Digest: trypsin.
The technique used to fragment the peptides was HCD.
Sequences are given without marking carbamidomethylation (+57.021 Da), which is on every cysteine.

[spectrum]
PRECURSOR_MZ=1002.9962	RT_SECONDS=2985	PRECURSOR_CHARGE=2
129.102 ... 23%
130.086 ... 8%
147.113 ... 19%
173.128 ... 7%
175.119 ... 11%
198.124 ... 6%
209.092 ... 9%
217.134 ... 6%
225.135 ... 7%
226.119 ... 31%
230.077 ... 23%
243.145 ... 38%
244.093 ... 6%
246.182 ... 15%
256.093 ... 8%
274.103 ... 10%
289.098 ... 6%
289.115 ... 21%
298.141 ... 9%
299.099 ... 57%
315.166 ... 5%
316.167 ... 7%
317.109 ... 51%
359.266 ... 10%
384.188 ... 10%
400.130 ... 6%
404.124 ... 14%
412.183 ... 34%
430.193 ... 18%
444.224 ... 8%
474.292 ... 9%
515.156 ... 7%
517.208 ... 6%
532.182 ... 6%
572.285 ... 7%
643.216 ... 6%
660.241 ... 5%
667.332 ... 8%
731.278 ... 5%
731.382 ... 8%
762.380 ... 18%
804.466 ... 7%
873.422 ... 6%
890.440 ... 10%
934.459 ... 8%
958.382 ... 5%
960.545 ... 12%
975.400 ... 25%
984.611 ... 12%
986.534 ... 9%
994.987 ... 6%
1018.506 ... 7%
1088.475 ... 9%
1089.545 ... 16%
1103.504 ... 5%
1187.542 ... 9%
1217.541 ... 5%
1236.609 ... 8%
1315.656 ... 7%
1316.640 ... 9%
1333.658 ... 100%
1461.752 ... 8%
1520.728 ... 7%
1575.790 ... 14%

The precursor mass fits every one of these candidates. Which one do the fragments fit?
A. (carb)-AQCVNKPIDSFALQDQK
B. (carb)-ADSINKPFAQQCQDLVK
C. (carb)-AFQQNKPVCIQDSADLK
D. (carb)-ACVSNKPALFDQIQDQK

Choice B ((carb)-ADSINKPFAQQCQDLVK).

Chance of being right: 0.99
Peak assignments:
ion	m/z
y11	1333.658
b3-H2O	299.099
b3	317.109
NK internal	243.145
b4-H2O	412.183
b2	230.077
y1-H2O	129.102
a3	289.115
y1	147.113
b4	430.193
y6	762.380
y9	1089.545
y2	246.182
y13	1575.790
CQD internal	404.124
y7	890.440
y3	359.266
y11-NH3	1316.640
y4	474.292
PFAQ internal	444.224
y1-NH3	130.086
y12	1461.752
y10	1236.609
y11^2	667.332
y12^2	731.382
PFAQQ internal	572.285
y11-H2O	1315.656
y8	1018.506
PFA internal	316.167
QC internal	289.098
CQDL internal	517.208
y7-NH3	873.422
QCQD internal	532.182
QD internal	244.093
SIN internal	315.166